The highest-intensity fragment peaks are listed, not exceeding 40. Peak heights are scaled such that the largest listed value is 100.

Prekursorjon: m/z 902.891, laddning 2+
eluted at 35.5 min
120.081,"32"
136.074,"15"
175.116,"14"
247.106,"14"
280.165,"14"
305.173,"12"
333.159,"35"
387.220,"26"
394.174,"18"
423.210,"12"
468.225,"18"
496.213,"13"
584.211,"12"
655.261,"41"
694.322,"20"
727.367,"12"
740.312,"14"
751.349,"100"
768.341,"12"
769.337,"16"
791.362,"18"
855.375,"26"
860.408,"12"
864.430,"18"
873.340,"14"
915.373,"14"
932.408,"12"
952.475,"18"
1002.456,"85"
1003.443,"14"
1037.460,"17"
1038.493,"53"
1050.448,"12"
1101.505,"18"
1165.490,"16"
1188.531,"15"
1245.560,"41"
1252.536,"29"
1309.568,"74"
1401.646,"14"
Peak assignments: 175.12 (y1), 584.21 (y4), 655.26 (y5), 768.34 (y6), 855.38 (y7), 1002.46 (y8), 1165.49 (y9), 1252.54 (y10), 1309.57 (y11), 333.16 (b4), 496.21 (b5), 1101.51 (y9-64), 1245.56 (y11-64), 932.41 (b9-18), 468.23 (a5), 120.08 (Imm-F), 136.07 (Imm-Y)
ID: GAFGYGSYFSLAM[Oxidation]M[Oxidation]DR 99%
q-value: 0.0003
Order not shown by the fragments: G1-G4, M13-D15

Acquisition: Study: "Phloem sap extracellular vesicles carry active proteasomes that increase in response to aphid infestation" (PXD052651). Sample source (organism): Cucumis melo var. momordica. Recorded for this sample: material: phloem sap extracellular vesicles. Peptides were produced with trypsin as the protease. Mass spectrometer: TripleTOF 5600.